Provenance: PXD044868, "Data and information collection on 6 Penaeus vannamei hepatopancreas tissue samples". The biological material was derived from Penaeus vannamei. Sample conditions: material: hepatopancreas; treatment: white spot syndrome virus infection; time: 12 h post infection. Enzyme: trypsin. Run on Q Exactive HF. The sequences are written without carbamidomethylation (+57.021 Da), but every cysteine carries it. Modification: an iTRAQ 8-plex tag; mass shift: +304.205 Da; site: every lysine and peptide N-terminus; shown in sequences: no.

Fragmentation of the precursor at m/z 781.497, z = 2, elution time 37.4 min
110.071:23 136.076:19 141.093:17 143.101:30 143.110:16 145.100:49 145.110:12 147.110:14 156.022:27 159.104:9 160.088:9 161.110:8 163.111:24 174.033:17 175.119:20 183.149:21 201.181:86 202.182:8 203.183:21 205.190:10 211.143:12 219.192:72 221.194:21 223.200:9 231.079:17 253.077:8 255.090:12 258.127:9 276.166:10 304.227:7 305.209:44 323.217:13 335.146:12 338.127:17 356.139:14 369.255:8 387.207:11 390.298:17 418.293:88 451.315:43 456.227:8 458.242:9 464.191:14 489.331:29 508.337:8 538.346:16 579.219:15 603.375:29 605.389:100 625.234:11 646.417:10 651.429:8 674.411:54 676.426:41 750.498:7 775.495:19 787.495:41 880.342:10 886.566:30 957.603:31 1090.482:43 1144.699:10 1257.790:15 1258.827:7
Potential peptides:
- IANAIVAPGK - almost certain
Elemental formula: C57[13C]14H124N18[15N]2O18 | Monoisotopic mass: 1560.9813 Da | Bonds covered: 9 of 9
Identified fragments:
| m/z | ion |
|---|---|
| 305.209 | cleaved tag |
| 390.298 | a1 |
| 418.293 | b1 |
| 451.315 | y1 |
| 489.331 | b2 |
| 508.337 | y2 |
| 603.375 | b3 |
| 605.389 | y3 |
| 646.417 | a4 |
| 674.411 | b4 |
| 676.426 | y4 |
| 775.495 | y5 |
| 787.495 | b5 |
| 886.566 | b6 |
| 957.603 | b7 |
| 1144.699 | y9 |